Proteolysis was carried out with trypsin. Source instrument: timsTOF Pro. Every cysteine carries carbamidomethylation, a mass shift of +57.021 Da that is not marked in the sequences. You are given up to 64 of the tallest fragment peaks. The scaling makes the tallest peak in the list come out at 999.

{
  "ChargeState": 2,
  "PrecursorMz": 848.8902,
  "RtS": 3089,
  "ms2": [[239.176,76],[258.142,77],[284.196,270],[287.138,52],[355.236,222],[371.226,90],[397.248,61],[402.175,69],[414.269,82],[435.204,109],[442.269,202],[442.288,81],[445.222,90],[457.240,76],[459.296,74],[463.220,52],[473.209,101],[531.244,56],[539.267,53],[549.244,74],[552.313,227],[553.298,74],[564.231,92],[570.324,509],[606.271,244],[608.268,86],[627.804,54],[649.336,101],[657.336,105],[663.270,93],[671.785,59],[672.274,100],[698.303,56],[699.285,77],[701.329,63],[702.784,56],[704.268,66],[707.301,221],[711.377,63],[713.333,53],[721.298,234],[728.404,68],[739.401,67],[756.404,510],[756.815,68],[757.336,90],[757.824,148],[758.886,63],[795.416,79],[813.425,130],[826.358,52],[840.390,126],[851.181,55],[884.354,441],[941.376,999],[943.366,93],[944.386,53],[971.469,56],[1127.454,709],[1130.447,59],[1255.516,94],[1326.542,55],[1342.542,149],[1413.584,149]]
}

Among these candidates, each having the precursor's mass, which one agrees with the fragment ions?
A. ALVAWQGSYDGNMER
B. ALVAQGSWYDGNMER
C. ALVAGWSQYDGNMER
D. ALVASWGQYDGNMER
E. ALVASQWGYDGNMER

Answer: E
Count of matched b and y ions: 12 for A, 12 for B, 12 for C, 14 for D and 19 for E.

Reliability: very high, 99%
Peak annotations:
- 941.376: y8
- 1127.454: y9
- 756.404: b7
- 570.324: b6
- 884.354: y7
- 284.196: b3
- 606.271: y5
- 721.298: y6
- 552.313: b6-H2O
- 355.236: b4
- 707.301: y12²⁺
- 442.269: b5
- 1342.542: y11
- 1413.584: y12
- 813.425: b8
- 840.390: parent-NH3²⁺
- 435.204: y3
- 1255.516: y10
- 663.270: y11-NH3²⁺
- 564.231: y9²⁺
- 371.226: internal LVAS
- 414.269: a5
- 795.416: b8-H2O
- 549.244: y4
- 553.298: b6-NH3
- 402.175: internal SQW
- 728.404: a7
- 704.268: y6-NH3
- 671.785: y11²⁺
- 531.244: y4-H2O
- 698.303: y12-H2O²⁺
- 287.138: y2-NH3